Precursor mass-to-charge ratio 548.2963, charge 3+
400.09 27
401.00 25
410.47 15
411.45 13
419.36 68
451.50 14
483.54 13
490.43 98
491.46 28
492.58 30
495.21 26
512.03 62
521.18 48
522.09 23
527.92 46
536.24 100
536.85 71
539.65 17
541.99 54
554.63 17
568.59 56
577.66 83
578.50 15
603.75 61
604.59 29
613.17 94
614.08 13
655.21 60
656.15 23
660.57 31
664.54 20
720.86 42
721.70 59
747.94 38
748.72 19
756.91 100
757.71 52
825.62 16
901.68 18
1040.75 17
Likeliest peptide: AAHIM(+15.99)IATGTGIAPFR - probable
Molecular formula: C73H119N21O20S; Calculated mass: 1641.8661 Da; Matched intensity: 34%; Cleavages seen: 5 of 15; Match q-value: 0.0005
Peak labels: 490.43 = y4+, 613.17 = b13++, 577.66 = b12++, 419.36 = y3+, 521.18 = b11++, 660.57 = y6+, 492.58 = b10++, 491.46 = y4+ M+1, 901.68 = y9-H2O+, 1040.75 = b11+, 825.62 = b8+, 451.50 = y9-H2O++, 483.54 = b10-H2O++

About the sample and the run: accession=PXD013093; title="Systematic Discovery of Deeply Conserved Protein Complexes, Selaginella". Sample origin: Selaginella moellendorffii. Proteins were subjected to digestion with trypsin. Recorded on Orbitrap Fusion Lumos. Low-resolution MS/MS; allow 0.5 m/z on fragment masses.